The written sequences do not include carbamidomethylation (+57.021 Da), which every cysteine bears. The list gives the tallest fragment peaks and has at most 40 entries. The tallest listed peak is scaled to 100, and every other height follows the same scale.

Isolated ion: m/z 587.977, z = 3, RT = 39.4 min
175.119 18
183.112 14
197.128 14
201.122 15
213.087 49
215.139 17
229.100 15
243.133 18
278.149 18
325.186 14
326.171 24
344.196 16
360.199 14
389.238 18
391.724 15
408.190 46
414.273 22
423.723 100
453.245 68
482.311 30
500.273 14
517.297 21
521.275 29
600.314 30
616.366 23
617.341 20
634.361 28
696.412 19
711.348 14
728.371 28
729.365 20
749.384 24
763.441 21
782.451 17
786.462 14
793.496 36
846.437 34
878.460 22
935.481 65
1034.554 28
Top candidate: PLNQFQVGDFVQLEK (99%)
Modified residues: none
Monoisotopic mass: 1760.9097 Da
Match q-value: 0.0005
Cleavage: one end was not made by the enzyme
Marked peaks: b4 at 453.245; y8 at 935.481; b5 at 600.314; y9 at 1034.554; b6 at 728.371; y5 at 616.366; y7 at 878.460; y6 at 763.441; y4 at 517.297; y3 at 389.238; b6-NH3 at 711.348; b3 at 325.186; y4-NH3 at 500.273

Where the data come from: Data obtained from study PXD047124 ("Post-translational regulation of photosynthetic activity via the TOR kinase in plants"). This sample is of Nicotiana benthamiana origin. Sample details: material: leaf. The peptides result from digestion with trypsin. Acquisition details: instrument Q Exactive, fragmentation HCD.